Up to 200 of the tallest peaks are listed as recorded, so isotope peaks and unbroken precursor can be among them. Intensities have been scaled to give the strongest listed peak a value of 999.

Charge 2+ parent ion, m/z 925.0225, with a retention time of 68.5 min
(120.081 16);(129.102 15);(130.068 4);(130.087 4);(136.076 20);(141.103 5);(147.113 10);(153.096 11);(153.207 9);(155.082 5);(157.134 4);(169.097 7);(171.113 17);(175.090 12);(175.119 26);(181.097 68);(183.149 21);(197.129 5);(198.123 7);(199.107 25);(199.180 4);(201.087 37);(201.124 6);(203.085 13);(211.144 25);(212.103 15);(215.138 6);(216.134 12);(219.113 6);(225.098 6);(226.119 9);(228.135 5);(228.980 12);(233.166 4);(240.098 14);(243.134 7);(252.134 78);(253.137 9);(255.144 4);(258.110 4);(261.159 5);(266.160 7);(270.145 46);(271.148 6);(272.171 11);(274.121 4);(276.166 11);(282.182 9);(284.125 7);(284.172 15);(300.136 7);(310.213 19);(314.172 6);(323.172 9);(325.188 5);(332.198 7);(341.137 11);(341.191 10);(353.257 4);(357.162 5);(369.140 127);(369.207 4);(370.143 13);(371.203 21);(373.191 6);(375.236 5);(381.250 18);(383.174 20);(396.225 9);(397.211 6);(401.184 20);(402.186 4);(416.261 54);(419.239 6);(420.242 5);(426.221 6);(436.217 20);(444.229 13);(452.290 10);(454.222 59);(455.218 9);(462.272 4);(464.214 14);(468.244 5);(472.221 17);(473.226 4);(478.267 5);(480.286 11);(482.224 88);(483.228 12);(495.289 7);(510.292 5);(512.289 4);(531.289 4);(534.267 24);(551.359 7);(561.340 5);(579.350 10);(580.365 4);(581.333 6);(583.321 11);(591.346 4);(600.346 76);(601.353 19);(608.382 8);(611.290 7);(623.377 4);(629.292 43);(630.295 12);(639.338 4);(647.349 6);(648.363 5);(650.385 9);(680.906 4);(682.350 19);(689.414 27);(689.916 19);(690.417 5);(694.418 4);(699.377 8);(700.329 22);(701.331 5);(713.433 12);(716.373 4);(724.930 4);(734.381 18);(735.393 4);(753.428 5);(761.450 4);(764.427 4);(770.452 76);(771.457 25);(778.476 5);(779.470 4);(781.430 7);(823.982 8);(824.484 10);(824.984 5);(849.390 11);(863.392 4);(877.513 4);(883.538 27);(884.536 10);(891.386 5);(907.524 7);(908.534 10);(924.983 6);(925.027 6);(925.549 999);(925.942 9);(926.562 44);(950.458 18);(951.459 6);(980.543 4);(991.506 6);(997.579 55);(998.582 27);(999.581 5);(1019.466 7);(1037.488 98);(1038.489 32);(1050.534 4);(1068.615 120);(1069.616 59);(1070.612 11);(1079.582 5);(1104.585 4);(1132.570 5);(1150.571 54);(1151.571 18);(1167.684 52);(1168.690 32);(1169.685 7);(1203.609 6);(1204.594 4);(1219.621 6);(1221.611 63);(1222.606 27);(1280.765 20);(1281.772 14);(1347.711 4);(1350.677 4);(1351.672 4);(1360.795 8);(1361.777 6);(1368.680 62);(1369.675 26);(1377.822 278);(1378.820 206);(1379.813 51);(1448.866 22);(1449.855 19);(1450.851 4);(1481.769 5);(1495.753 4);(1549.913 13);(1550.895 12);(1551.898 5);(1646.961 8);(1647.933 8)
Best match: MAPTAPLVANLGLPQVTR
Assignment confidence: 0.99
Modifications: none
Precursor mass error: +0.7 ppm
Cleavages seen: 15 of 17
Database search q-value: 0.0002
Stretches of unproven order: M1-A2, P14-Q15
Marked peaks:
175.12: y1
276.17: y2
375.24: y3
600.35: y5
713.43: y6
770.45: y7
883.54: y8
997.58: y9
1068.62: y10
1167.68: y11
1280.77: y12
1377.82: y13
689.41: y13²⁺
1448.87: y14
724.93: y14²⁺
1549.91: y15
1646.96: y16
823.98: y16²⁺
203.09: b2
300.14: b3
401.18: b4
472.22: b5
682.35: b7
781.43: b8
1079.58: b11
583.32: y5-NH3
753.43: y7-NH3
980.54: y9-NH3
1360.80: y13-NH3
680.91: y13-NH3²⁺
383.17: b4-H2O
175.09: a2
373.19: a4
444.23: a5
925.03: parent²⁺
252.13: internal APT-H2O
270.15: internal APT
282.18: internal APL
310.21: internal PLV
325.19: internal PQV
381.25: internal APLV
396.23: internal GLPQ
495.29: internal PLVAN
579.35: internal PTAPLV
253.14: internal APT-H2O M+1
271.15: internal APT M+1
402.19: b4 M+1
473.23: b5 M+1
601.35: y5 M+1
689.92: y13²⁺ M+1
690.42: y13²⁺ M+2
771.46: y7 M+1
824.48: y16²⁺ M+1
824.98: y16²⁺ M+2
884.54: y8 M+1
998.58: y9 M+1
999.58: y9 M+2
1069.62: y10 M+1
1070.61: y10 M+2
1168.69: y11 M+1
1169.69: y11 M+2
1281.77: y12 M+1
1378.82: y13 M+1
1379.81: y13 M+2

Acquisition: Sample conditions: organism: Metallosphaera javensis and Candidatus Micrarchaeota ARM-1; material: whole cells; treatment: co-culture with symbiont ARM-1. enzyme=trypsin. The spectra come from Orbitrap Exploris 480, and fragmentation was by HCD.